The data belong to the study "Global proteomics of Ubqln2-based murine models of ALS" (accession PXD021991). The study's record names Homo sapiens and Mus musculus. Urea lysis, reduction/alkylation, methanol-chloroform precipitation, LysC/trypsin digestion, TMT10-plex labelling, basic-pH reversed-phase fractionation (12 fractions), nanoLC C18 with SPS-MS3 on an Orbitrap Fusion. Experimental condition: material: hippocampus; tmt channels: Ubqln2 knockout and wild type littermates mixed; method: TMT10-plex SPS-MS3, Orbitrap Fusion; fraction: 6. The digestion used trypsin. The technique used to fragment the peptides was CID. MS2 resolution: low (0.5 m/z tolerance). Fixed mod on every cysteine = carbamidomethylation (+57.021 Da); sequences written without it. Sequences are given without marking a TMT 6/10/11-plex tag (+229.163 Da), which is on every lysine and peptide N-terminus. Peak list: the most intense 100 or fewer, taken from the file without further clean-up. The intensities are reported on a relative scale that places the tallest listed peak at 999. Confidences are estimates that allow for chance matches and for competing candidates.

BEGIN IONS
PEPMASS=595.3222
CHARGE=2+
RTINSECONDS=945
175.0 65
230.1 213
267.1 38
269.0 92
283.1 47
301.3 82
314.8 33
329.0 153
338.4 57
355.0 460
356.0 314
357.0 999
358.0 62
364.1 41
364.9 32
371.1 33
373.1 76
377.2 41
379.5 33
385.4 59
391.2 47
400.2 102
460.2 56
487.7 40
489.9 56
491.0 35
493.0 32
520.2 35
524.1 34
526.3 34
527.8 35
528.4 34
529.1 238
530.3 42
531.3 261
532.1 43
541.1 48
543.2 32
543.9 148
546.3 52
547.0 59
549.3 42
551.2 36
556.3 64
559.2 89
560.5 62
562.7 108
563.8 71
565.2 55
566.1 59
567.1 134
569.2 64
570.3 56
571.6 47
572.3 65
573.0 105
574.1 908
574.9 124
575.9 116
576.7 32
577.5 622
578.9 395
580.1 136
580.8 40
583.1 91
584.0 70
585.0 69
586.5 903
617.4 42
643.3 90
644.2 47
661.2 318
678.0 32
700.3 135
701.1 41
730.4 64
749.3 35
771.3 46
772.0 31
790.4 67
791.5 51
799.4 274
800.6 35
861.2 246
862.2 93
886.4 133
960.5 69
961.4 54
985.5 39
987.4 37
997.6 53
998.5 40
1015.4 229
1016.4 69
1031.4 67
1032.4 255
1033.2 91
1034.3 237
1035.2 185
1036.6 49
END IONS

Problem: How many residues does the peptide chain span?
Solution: Its length is 9 residues.

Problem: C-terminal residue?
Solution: Arginine, written R.

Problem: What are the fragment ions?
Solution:
* 586.5 = parent-H2O++
* 661.2 = y6
* 799.4 = b6
* 861.2 = y8
* 529.1 = b3 or y5-H2O
* 1015.4 = b8
* 329.0 = b1
* 700.3 = b5
* 886.4 = b7
* 400.2 = b2
* 862.2 = y8 13C
* 643.3 = b4
* 301.3 = a1
* 1016.4 = b8 13C
* 175.0 = y1
* 701.1 = b5 13C

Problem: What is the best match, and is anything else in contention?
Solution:
#1 VAENGVSER 99%

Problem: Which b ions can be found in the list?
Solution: b1, b2, b4, b5, b6, b7 and b8.

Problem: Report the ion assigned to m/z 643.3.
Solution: The signal at m/z 643.3 is annotated b4: the first 4 residues (VAEN), charge 1+.